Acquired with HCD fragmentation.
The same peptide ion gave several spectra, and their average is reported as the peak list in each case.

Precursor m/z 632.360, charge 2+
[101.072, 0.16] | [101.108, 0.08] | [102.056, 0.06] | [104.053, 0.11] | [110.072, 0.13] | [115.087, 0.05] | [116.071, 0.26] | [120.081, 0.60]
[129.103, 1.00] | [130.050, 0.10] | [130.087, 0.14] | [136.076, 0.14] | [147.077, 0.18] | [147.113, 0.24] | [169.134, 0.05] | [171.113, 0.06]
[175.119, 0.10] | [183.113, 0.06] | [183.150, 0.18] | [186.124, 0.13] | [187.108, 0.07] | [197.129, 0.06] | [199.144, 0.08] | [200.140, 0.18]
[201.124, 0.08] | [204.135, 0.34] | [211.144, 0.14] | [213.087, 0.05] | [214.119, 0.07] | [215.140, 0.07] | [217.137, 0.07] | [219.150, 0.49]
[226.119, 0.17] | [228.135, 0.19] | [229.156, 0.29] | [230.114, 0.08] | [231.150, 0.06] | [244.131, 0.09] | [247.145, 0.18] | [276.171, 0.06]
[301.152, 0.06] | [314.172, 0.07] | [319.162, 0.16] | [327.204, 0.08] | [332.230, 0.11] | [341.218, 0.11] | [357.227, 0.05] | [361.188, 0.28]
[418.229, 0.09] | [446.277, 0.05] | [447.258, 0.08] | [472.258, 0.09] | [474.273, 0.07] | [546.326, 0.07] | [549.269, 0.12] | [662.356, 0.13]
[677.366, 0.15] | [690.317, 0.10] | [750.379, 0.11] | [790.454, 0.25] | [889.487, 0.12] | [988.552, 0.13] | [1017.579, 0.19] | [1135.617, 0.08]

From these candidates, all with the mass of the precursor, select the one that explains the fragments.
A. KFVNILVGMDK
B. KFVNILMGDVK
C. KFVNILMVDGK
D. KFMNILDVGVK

(C)
Compare the matched b and y ions: 7 for A, 8 for B, 10 for C and 4 for D.

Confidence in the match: 95%
Assignments:
- 101.108: a1
- 104.053: immonium M
- 120.081: immonium F
- 129.103: y1-H2O
- 130.087: y1-NH3
- 147.113: y1
- 186.124: y2-H2O
- 187.108: y2-NH3
- 204.135: y2
- 276.171: b2
- 301.152: y3-H2O
- 319.162: y3
- 327.204: internal VNI
- 341.218: internal NIL
- 357.227: b3-H2O
- 361.188: internal FVN
- 418.229: y4
- 472.258: b4-NH3
- 474.273: internal FVNI
- 549.269: y5
- 662.356: y6
- 889.487: y8
- 988.552: y9
- 1135.617: y10